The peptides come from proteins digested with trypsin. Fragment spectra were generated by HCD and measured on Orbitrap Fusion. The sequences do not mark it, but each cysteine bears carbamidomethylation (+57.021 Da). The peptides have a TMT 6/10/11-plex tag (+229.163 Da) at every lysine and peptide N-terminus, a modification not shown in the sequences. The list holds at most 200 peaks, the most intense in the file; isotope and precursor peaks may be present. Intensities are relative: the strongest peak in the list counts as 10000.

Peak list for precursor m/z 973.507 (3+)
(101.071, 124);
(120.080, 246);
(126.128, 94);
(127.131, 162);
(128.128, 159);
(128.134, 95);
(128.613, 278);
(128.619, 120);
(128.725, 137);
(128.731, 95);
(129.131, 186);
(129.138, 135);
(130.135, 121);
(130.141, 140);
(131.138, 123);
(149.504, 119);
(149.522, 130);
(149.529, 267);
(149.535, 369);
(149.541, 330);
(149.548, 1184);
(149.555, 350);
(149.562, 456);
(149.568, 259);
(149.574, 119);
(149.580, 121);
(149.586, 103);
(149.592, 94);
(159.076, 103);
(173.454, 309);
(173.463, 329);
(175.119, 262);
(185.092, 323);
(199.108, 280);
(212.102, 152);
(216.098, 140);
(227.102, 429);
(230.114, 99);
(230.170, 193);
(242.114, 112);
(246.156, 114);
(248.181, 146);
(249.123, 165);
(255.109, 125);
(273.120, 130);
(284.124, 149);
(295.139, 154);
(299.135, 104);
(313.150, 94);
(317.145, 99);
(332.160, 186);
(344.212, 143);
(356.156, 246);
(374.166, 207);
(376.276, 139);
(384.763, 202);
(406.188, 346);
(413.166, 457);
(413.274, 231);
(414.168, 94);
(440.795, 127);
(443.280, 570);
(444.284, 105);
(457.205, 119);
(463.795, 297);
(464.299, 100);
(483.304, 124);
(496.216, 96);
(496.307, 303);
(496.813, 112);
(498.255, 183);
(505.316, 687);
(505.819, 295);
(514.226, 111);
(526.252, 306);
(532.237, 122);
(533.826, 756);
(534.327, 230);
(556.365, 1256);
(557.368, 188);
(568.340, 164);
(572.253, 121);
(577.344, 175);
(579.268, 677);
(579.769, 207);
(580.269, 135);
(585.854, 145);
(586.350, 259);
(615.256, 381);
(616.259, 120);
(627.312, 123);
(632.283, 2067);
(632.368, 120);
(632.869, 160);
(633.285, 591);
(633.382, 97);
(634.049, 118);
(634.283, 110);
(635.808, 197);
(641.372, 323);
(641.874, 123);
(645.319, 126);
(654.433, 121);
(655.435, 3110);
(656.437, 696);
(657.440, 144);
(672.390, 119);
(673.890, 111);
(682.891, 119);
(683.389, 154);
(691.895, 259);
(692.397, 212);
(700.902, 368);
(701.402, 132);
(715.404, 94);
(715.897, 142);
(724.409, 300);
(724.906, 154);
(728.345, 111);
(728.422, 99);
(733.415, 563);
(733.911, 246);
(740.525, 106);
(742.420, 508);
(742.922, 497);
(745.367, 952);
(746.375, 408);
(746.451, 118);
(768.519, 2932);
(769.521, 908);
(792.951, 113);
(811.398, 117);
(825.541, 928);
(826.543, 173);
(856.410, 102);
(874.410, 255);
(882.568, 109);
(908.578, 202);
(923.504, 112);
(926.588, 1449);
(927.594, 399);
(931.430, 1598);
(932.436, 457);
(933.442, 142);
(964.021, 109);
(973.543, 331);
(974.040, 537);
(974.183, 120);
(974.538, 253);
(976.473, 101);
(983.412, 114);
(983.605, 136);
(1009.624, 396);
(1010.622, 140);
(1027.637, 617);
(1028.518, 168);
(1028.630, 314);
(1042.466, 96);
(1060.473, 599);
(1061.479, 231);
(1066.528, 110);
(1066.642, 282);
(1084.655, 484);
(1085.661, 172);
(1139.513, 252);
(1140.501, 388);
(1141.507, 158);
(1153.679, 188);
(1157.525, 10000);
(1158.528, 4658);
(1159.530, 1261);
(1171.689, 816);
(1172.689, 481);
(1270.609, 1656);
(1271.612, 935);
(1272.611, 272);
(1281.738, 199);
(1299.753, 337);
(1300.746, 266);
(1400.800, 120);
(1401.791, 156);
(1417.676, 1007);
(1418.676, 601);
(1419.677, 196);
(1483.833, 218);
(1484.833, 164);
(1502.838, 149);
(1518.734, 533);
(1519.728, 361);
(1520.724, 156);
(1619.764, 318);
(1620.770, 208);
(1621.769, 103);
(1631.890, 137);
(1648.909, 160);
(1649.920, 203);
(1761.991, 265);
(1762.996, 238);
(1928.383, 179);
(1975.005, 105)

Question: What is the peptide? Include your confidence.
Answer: NVLVIGTTGSQTTFLPEGELPECAR, probability 99%

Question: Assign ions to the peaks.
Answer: 101.071 imm(Q), 120.080 imm(F), 126.128 reporter ion, 127.131 reporter ion, 128.128 reporter ion, 128.134 reporter ion, 129.131 reporter ion, 129.138 reporter ion, 130.135 reporter ion, 130.141 reporter ion, 131.138 reporter ion, 159.076 int(GT), 175.119 y1, 199.108 int(PE-CO), 212.102 int(QT-H2O), 216.098 int(SQ), 227.102 int(PE), 230.114 int(QT), 230.170 tag ion, 246.156 y2, 249.123 int(TF), 255.109 int(GSQ-H2O), 273.120 int(GSQ), 284.124 int(PEG), 299.135 int(SQT-H2O), 317.145 int(SQT), 344.212 b1, 374.166 int(TGSQ), 406.188 y3, 413.166 int(PEGE), 414.168 int(PEGE) 13C, 443.280 b2, 444.284 b2 13C, 526.252 int(PEGEL), 556.365 b3, 557.368 b3 13C, 579.268 y10(2+), 579.769 y10(2+) 13C, 580.269 y10(2+) 13C2, 615.256 y5-NH3, 616.259 y5-NH3 13C, 632.283 y5, 633.285 y5 13C, 634.283 y5 13C2, 635.808 y11(2+), 655.435 b4, 656.437 b4 13C, 657.440 b4 13C2, 728.345 y6-NH3, 740.525 a5, 745.367 y6, 746.375 y6 13C, 768.519 b5, 769.521 b5 13C, 825.541 b6, 826.543 b6 13C, 874.410 y7, 908.578 b7-H2O, 926.588 b7, 927.594 b7 13C, 931.430 y8, 932.436 y8 13C, 933.442 y8 13C2, 1009.624 b8-H2O, 1010.622 b8-H2O 13C, 1027.637 b8, 1042.466 y9-H2O, 1060.473 y9, 1061.479 y9 13C, 1066.642 b9-H2O, 1084.655 b9, 1085.661 b9 13C, 1139.513 y10-H2O, 1140.501 y10-NH3, 1141.507 y10-NH3 13C, 1153.679 b10-H2O, 1157.525 y10, 1158.528 y10 13C, 1159.530 y10 13C2, 1171.689 b10, 1172.689 b10 13C, 1270.609 y11, 1271.612 y11 13C, 1272.611 y11 13C2, 1281.738 b11-H2O, 1299.753 b11, 1300.746 b11 13C, 1400.800 b12, 1417.676 y12, 1418.676 y12 13C, 1419.677 y12 13C2, 1483.833 b13-H2O, 1484.833 b13-H2O 13C, 1518.734 y13, 1519.728 y13 13C, 1520.724 y13 13C2, 1619.764 y14, 1620.770 y14 13C, 1621.769 y14 13C2, 1631.890 b14-NH3, 1648.909 b14, 1649.920 b14 13C, 1761.991 b15, 1762.996 b15 13C

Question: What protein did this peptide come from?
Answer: Protein DDI1 homolog 2 (DDI2, Q5TDH0), residues 339 to 363.

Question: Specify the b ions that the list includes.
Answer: b1, b2, b3, b4, b5, b6, b7, b8, b9, b10, b11, b12, b14 and b15.

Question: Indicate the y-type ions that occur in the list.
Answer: y1, y2, y3, y5, y6, y7, y8, y9, y10, y11, y12, y13 and y14.